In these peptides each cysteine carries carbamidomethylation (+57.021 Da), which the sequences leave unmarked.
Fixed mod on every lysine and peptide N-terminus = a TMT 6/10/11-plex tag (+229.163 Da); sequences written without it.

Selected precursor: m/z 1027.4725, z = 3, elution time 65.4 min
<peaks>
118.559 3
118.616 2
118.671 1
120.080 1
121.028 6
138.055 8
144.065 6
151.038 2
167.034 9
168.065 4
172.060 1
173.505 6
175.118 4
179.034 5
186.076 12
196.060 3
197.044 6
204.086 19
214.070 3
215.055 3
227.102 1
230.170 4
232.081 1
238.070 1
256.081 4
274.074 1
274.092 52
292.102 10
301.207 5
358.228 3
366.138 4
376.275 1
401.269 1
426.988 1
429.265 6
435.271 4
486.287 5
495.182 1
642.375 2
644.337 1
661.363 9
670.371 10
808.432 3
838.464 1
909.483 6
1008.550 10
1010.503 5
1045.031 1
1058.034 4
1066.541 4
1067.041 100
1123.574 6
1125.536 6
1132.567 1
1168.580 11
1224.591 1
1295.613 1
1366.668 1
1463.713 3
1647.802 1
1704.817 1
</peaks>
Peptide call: AGAGPSPAGDDVTFPEFLR + O-linked sugar of composition HexNAc1Hex1NeuAc2 (+947.323 Da) (site open)
Confidence: 0.90
Alternative assignments: none
Assignments: 1067.04 (Y0^2) | 274.09 (ox NeuAc-H2O) | 204.09 (ox HexNAc) | 186.08 (ox HexNAc-H2O) | 1168.58 (Y1^2) | 292.10 (ox NeuAc) | 1008.55 (y8) | 670.37 (b6) | 661.36 (y5) | 138.06 (ox HexNAc fragment) | 1125.54 (b11) | 1123.57 (y9) | 144.07 (ox HexNAc fragment) | 429.27 (b3) | 909.48 (y7) | 486.29 (b4) | 1010.50 (b10) | 301.21 (b1) | 230.17 (intact tag) | 168.07 (ox HexNAc-2H2O) | 175.12 (y1) | 435.27 (y3) | 366.14 (ox HexHexNAc) | 358.23 (b2) | 1463.71 (y13) | 808.43 (y6) | 642.38 (a6) | 644.34 (y5-17) | 227.10 (int. PE) | 1295.61 (y11) | 838.46 (b8) | 1704.82 (y16) | 401.27 (a3) | 1647.80 (y15) | 1366.67 (y12) | 120.08 (immonium F)

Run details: The origin of the sample is Homo sapiens. Sample details: material: pituitary tumour tissue; clinical group: non-functioning pituitary tumour; extract: TiO2 phosphopeptide enrichment; tmt channels: non-invasive/non-recurrent (126), invasive (127, 129), recurrent (130); fraction: bRPLC fraction 12. Proteins were proteolysed with trypsin. Instrument: LTQ Orbitrap, HCD.